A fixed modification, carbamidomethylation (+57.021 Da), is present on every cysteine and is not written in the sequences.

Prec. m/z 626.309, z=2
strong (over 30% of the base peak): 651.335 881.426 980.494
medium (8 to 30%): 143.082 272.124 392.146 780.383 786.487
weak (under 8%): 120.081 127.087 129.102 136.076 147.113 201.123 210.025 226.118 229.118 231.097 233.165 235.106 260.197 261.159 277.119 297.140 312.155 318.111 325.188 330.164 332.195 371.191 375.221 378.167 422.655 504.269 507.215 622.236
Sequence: (carb)-VEVTEFEDIK
Est. probability: 0.80
Alternative assignments: another sequence or form - 0.20
Ions assigned:
120.081 → immonium F
129.102 → y1-H2O
143.082 → b1
147.113 → y1
201.123 → int. VT
229.118 → int. EV
231.097 → int. TE
260.197 → y2
272.124 → b2
277.119 → int. EF
312.155 → int. EVT-H2O
330.164 → int. EVT
371.191 → b3
375.221 → y3
378.167 → int. TEF
392.146 → int. FED
504.269 → y4
651.335 → y5
780.383 → y6
881.426 → y7
980.494 → y8

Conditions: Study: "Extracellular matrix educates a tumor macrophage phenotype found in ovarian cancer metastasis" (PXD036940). In terms of species, the sample is from Homo sapiens. Decellularized tissue sections; ECM enriched, solubilized in 8 M urea, reduced, alkylated, Lys-C and trypsin digested; label-free nanoUPLC-MS/MS (Orbitrap), Mascot search. Sample details: clinical group: ovarian cancer metastasis; extract: ECM enrichment, urea solubilization, trypsin digest. Digestion: trypsin. Note that the instrument was Q Exactive.